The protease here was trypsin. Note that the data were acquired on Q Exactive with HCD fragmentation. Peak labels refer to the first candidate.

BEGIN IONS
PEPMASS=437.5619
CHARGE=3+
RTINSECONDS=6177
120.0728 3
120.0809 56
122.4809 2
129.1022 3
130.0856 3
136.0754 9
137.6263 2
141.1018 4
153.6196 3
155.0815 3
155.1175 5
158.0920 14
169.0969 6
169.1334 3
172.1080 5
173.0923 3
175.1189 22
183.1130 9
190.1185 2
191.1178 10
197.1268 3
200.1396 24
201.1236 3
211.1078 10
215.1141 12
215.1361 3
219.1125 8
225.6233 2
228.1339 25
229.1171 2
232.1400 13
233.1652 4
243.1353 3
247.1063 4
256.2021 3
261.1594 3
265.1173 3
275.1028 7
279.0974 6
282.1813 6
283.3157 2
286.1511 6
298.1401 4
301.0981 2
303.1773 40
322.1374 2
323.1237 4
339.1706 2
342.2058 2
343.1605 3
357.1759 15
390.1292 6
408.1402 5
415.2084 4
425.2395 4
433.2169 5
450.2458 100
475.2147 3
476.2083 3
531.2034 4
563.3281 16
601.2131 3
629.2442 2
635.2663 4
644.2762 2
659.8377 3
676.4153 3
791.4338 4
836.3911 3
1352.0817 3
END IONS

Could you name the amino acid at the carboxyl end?
The residue is arginine (R).

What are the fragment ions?
| m/z | ion |
|---|---|
| 175.1189 | y1 +R |
| 232.1400 | y2 +G |
| 303.1773 | y3 +A |
| 450.2458 | y4 +F |
| 225.6233 | y4^2 |
| 563.3281 | y5 +I |
| 676.4153 | y6 +L |
| 791.4338 | y7 +D |
| 228.1339 | b2 +NL |
| 357.1759 | b3 +E |
| 635.2663 | b5 +YD |
| 158.0920 | y1-17 |
| 215.1141 | y2-17 |
| 286.1511 | y3-17 |
| 433.2169 | y4-17 |
| 211.1078 | b2-17 |
| 200.1396 | a2 |
| 191.1178 | internal-FA-28 |
| 201.1236 | internal-DL-28 |
| 219.1125 | internal-FA |
| 229.1171 | internal-DL |
| 233.1652 | internal-IF-28 |
| 243.1353 | internal-LE |
| 261.1594 | internal-IF |
| 279.0974 | internal-YD |
| 390.1292 | internal-EYD-18 |
| 408.1402 | internal-EYD |
| 120.0809 | immonium F |
| 136.0754 | immonium Y |

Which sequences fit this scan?
NLEYDLIFAGR
Chance of being right: 0.99
Not ruled out: none

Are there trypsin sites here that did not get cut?
No, none.

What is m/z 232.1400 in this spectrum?
m/z: 232.1400 | Ion: y2 | Description: the last 2 residues (GR), charge 1+

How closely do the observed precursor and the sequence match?
Error -2.1 ppm vs. calculated m/z 437.5628.